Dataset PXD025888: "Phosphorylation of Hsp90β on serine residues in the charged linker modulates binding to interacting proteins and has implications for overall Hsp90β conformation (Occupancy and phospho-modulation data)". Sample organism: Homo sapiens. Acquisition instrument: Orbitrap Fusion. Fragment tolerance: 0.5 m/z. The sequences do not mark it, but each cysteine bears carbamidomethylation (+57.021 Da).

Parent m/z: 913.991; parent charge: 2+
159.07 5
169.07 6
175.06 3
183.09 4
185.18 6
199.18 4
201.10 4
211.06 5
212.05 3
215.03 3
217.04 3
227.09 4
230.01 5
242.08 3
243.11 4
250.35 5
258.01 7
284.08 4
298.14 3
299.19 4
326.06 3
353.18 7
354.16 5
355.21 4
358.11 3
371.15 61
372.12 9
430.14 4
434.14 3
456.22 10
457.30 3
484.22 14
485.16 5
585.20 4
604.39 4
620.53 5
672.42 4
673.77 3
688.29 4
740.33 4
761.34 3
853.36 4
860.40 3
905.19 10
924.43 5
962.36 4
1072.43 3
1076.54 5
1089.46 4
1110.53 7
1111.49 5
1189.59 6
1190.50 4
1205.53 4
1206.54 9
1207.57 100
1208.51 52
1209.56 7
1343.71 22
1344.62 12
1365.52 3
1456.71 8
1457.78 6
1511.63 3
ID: CPLLK[+8.0142]PWALTFSYGR[+10.0083], 99%
Modifications: a heavy SILAC label on K5 and a heavy SILAC label on R15 | Matched intensity: 71% | Bonds covered: 10 of 14 | Species: Homo sapiens | Neutral mass: 1825.967 Da | Order not fixed by the main ion series: C1-P2, T10-Y13
What each peak is: 1207.57 = y10; 371.15 = b3; 1208.51 = y10 isotope; 1343.71 = y11; 484.22 = b4; 1344.62 = y11 isotope; 456.22 = a4; 905.19 = parent-H2O++; 372.12 = b3 isotope; 1456.71 = y12; 353.18 = b3-H2O; 258.01 = b2; 1110.53 = y9; 1457.78 = y12 isotope; 185.18 = y1; 1189.59 = y10-H2O; 1111.49 = y9 isotope; 924.43 = y8; 159.07 = imm(W); 230.01 = a2; 485.16 = b4 isotope; 740.33 = y6; 672.42 = y11++; 604.39 = y10++; 853.36 = y7; 242.08 = y2